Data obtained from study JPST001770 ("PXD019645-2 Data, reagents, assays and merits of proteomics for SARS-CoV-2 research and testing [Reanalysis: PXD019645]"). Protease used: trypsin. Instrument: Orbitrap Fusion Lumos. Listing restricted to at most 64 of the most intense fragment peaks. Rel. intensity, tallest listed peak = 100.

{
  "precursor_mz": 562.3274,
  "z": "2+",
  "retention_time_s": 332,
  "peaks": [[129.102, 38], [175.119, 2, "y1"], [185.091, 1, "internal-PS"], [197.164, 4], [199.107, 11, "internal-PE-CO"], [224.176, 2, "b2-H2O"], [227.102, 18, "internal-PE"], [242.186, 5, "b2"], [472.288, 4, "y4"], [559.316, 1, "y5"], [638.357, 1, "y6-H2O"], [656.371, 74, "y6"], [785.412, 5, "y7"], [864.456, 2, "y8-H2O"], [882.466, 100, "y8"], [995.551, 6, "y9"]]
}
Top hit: KIPEPSPVTR (50%); or KLPEPSPVTR (50%)
I/L variants: identical fragment masses.